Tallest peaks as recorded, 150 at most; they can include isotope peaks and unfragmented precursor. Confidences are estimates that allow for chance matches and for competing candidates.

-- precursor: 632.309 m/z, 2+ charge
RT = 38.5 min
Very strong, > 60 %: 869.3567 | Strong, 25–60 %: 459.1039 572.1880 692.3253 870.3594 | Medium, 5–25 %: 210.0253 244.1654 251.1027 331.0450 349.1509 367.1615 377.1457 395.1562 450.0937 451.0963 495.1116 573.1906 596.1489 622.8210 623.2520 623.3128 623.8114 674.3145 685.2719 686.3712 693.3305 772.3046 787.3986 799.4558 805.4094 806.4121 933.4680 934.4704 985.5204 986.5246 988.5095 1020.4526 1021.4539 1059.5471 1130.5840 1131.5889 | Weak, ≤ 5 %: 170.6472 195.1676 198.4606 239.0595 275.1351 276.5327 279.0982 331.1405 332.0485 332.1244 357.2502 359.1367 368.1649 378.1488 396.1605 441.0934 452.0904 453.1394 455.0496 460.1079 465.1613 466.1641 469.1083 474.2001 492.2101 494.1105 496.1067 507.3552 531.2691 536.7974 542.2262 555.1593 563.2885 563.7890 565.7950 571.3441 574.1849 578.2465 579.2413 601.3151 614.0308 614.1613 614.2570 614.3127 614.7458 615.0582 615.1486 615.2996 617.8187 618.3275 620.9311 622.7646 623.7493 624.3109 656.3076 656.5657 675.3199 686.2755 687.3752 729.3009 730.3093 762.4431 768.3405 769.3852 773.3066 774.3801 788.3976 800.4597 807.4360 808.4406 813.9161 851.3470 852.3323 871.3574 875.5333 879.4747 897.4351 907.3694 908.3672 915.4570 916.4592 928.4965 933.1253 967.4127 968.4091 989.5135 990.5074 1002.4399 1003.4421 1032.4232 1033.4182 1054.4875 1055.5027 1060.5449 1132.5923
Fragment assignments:
| m/z | ion |
|---|---|
| 244.1654 | y2 +PK |
| 357.2502 | y3 +L |
| 571.3441 | y5 +DV |
| 686.3712 | y6 +D |
| 799.4558 | y7 +L |
| 928.4965 | y8 +E |
| 985.5204 | y9 +G |
| 279.0982 | b2 +DY |
| 465.1613 | b4 +GE |
| 578.2465 | b5 +L |
| 907.3694 | b8 +DDV |
| 1020.4526 | b9 +L |
| 565.7950 | y10-H2O²⁺ |
| 1002.4399 | b9-H2O |
| 251.1027 | a2 |
| 466.1641 | b4 M+1 |
| 687.3752 | y6 M+1 |
| 800.4597 | y7 M+1 |
| 908.3672 | b8 M+1 |
| 986.5246 | y9 M+1 |
| 1003.4421 | b9-H2O M+1 |
| 1021.4539 | b9 M+1 |
Rank 1: DYGELDDVLPK
Certainty: confident, 99%
Chemical formula: C56H86N12O21 | Theoretical neutral mass: 1262.6030 Da | Bond coverage: 7 of 10 | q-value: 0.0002 | Neutral mass: 1262.603 Da

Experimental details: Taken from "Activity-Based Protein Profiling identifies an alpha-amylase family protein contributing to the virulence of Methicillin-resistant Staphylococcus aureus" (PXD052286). Species sampled: Staphylococcus aureus. Experimental condition: strain: USA300 JE2; material: cells; medium: tryptic soy agar with 100 mM MgCl2; time: 24 h growth; extract: streptavidin enrichment of probe-labelled proteins. Proteolysis was carried out with trypsin. Acquisition: CID on LTQ Orbitrap.